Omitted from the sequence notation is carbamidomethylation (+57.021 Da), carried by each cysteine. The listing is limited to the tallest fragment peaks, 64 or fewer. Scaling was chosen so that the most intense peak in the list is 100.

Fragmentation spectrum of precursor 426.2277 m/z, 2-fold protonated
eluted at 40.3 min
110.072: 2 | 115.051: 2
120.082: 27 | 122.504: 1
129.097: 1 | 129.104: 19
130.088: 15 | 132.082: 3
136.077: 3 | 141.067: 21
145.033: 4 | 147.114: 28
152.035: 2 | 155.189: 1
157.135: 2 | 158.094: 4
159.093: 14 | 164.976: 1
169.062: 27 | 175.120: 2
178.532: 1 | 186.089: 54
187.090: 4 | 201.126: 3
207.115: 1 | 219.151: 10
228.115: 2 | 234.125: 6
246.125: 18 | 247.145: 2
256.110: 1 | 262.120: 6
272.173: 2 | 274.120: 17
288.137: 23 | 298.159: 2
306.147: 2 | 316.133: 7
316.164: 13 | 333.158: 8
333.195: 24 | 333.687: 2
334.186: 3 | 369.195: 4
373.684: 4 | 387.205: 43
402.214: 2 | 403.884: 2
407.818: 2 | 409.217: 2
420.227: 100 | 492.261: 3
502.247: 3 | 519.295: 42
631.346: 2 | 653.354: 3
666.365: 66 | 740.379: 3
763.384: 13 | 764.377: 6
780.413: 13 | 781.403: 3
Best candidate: ANFVSWK (99%)
Chemical formula: C41H58N10O10 | Theoretical neutral mass: 850.4337 Da | Mass error: +8.3 ppm | Matched intensity: 75% | Backbone bonds with an ion: 6 of 6 | Protein match: Large ribosomal subunit protein uL2m (MRPL2, Q5T653)
Peaks accounted for:
- y1 +K, 147.114
- y2 +W, 333.195
- y3 +S, 420.227
- y4 +V, 519.295
- y5 +F, 666.365
- y5²⁺, 333.687
- y6 +N, 780.413
- b2 +AN, 186.089
- b3 +F, 333.158
- y1-H2O, 129.104
- y1-NH3, 130.088
- y3-H2O, 402.214
- y6-NH3, 763.384
- b2-NH3, 169.062
- b3-NH3, 316.133
- a2, 158.094
- int. FV-CO, 219.151
- int. NF-CO, 234.125
- int. SW-CO, 246.125
- int. FV, 247.145
- int. SW-H2O, 256.110
- int. NF, 262.120
- int. SW, 274.120
- immonium F, 120.082
- immonium W, 159.093

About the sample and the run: Source species: Homo sapiens. Note that fragmentation was by HCD.